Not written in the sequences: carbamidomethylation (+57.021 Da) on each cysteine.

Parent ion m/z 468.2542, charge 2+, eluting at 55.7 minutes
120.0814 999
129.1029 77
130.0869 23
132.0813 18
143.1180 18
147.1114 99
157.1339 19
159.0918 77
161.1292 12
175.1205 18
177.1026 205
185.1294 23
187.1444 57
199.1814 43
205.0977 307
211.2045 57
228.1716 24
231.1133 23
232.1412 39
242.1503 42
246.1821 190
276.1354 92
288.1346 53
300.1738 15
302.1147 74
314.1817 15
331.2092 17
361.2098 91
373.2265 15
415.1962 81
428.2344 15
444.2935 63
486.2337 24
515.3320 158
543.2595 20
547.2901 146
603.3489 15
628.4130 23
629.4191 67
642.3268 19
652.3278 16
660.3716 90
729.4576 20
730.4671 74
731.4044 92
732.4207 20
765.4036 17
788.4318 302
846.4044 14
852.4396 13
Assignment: FGALWDVK
Estimated confidence: almost certain
Not ruled out: nothing close
Theoretical neutral mass: 934.4913 Da; Precursor error: +2.8 ppm; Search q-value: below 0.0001; Protein: Lipase (BruAb2_0923, Q576X5); Location: 35-42; Species: Brucella abortus; Precursor neutral mass: 934.494 Da
Fragment annotation: 120.0814 is Imm-F | 205.0977 is b2 | 788.4318 is y7 | 177.1026 is a2 | 246.1821 is y2 | 547.2901 is y4 | 147.1114 is y1 | 731.4044 is y6 | 276.1354 is b3 | 361.2098 is y3 | 660.3716 is y5 | 415.1962 is internal-LWD | 129.1029 is y1-H2O | 159.0918 is Imm-W | 302.1147 is internal-WD | 242.1503 is internal-GAL | 228.1716 is y2-H2O | 486.2337 is internal-ALWD | 185.1294 is internal-AL | 130.0869 is y1-NH3 | 157.1339 is internal-AL-CO | 300.1738 is internal-LW

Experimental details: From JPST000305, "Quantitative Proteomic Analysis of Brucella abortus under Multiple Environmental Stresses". The sample derives from Brucella abortus. Brucella abortus was exposed for 3 h to seven single stresses (serum, nutrient starvation, acid/heat/salt/osmotic, peroxide/nitric oxide, oxygen deficiency, iron limitation, polymyxin B) and a combined multi-stress, then compared with a control grown in tryptic soy broth. Label-free proteomics quantified the proteome changes, with two biological and two technical replicates per condition. Cleaved with trypsin. Acquisition was done on Q Exactive.